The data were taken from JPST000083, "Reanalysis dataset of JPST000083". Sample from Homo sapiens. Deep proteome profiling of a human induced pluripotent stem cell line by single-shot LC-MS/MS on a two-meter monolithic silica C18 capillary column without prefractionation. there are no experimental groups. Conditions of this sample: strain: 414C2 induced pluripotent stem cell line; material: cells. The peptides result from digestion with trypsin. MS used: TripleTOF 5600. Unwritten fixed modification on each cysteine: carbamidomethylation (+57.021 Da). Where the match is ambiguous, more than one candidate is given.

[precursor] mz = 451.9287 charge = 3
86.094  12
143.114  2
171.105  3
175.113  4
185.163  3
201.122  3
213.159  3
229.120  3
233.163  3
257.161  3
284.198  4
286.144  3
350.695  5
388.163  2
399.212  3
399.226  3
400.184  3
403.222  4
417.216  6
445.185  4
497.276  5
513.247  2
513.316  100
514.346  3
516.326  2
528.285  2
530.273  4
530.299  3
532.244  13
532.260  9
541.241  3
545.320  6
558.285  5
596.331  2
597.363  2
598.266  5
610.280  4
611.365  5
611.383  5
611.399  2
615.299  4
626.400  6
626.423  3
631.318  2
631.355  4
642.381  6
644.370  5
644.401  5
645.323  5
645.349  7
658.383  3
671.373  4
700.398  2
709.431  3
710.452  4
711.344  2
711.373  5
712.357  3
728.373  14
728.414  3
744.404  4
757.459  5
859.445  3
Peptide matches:
1. GLLGCNIIPLQR	fairly high, 90%
Mods: only the fixed ones
Chemical formula: C59H104N18O16S
Calculated mass: 1352.7598 Da
Precursor error: +3.3 ppm
Source protein: 26S proteasome non-ATPase regulatory subunit 9 (PSMD9, O00233)
Species: Homo sapiens
Observed mass: 1352.764 Da
Order taken from the database: G1-L3, G4-N6, P9-R12
Fragment ions: 513.316: y4, 728.373: b7, 626.400: y5, 598.266: b6-NH3, 445.185: internal LGCN, 615.299: b6, 284.198: b3, 257.161: y4++, 388.163: internal CNI, 711.344: b7-NH3